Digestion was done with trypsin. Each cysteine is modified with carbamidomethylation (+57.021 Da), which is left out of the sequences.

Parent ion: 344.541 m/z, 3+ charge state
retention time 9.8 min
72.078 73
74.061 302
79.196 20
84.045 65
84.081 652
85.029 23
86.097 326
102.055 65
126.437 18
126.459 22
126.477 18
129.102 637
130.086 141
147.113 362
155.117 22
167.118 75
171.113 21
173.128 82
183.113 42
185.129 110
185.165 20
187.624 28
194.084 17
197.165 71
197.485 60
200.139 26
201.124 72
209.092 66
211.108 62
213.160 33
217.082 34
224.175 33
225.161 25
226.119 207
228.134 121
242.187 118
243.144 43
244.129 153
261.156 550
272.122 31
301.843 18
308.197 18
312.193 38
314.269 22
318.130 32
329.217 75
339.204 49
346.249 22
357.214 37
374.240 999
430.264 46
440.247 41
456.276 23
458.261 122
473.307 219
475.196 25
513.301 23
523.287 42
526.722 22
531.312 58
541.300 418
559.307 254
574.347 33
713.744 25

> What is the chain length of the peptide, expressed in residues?
A total of 9 residues.

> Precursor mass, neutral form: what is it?
Take the m/z, subtract 1.00728, multiply what remains by 3, and you get 1030.601 Da.

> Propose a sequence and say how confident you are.
KLSETVLNK
P(correct): 0.99

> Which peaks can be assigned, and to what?
74.061 = y1^2, 84.045 = imm. E-18, 84.081 = imm. K-17, 86.097 = imm. L/I, 102.055 = imm. E, 129.102 = y1-18, 130.086 = y1-17, 147.113 = y1, 173.128 = int LS-28, 183.113 = int LS-18, 185.165 = int VL-28, 187.624 = y3^2, 200.139 = int LN-28, 201.124 = int LS, 213.160 = int VL, 217.082 = int SE, 224.175 = b2-18, 225.161 = b2-17, 228.134 = int LN, 242.187 = b2, 243.144 = y2-18, 244.129 = y2-17, 261.156 = y2, 301.843 = y8^3, 312.193 = b3-17, 318.130 = int SET, 329.217 = b3, 357.214 = y3-17, 374.240 = y3, 430.264 = a4, 440.247 = b4-18, 458.261 = b4, 473.307 = y4, 531.312 = a5, 541.300 = b5-18, 559.307 = b5